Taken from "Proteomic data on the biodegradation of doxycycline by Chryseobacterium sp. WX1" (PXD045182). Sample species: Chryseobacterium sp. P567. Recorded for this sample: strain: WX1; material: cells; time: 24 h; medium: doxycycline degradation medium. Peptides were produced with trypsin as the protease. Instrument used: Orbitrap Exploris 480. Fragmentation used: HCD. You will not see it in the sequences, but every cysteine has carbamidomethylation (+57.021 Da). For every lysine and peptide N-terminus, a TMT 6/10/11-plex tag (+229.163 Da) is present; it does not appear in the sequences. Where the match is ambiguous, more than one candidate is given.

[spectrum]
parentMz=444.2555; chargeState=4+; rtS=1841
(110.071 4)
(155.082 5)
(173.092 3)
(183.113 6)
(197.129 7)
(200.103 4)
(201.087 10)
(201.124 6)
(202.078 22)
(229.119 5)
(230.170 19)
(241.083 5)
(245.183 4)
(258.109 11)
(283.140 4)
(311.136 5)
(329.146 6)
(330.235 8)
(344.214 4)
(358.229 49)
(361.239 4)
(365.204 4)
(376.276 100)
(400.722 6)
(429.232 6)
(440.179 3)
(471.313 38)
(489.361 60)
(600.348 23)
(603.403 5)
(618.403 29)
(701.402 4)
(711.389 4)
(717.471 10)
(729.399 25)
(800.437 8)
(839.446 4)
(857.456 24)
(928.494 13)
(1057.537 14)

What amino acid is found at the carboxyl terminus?
Lysine (K).

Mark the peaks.
y1 +K (376.276), y2 +L (489.361), y2 2+ (245.183), y3 +E (618.403), y4 +V (717.471), b1 +Q (358.229), b2 +L (471.313), b4 +EE (729.399), b5 +A (800.437), b6 +G (857.456), b7 +A (928.494), b8 +E (1057.537), b4-H2O (711.389), b6-H2O (839.446), a1 (330.235), a4 (701.402), int. EA-CO (173.092), int. AGA (200.103), int. EA (201.087), int. EV-CO (201.124), int. EV (229.119), int. EAG (258.109), int. EAGA (329.146), whole tag (230.170)

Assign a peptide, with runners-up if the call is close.
1. QLEEAGAEVELK [near certain, 99%]

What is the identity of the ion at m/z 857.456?
m/z 857.456, ion b6, the first 6 residues (QLEEAG), charge 1+.

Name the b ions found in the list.
b1, b2, b4, b5, b6, b7 and b8.